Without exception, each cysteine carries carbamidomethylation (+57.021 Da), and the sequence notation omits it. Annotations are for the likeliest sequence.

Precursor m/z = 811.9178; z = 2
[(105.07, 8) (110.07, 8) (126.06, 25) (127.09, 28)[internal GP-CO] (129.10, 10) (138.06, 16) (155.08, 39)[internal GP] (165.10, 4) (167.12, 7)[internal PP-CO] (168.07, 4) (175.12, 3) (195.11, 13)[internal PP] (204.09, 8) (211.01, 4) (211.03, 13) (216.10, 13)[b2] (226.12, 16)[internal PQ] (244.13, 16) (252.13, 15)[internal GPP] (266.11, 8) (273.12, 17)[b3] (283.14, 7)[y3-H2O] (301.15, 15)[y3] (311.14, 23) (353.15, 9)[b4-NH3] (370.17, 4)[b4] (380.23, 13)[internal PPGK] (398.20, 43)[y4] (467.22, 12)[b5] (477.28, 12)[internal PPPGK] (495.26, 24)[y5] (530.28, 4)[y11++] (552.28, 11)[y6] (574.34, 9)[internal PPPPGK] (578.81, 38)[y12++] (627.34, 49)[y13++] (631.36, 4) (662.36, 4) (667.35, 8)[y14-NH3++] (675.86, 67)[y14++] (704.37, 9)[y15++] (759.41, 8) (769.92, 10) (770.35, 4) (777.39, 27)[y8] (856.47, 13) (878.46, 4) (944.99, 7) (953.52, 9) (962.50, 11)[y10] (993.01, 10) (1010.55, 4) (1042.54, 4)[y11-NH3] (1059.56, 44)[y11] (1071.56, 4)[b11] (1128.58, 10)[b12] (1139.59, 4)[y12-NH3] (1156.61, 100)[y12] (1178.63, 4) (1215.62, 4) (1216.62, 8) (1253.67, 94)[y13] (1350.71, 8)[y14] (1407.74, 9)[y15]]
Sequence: SQGPPPPGKPQGPPPQG
Probability correct: 99%
PTMs: none | Elemental formula: C72H111N21O22 | Mass error: -0.1 ppm | Bond coverage: 11 of 16

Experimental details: Sample species: Homo sapiens. Fragmentation type: HCD.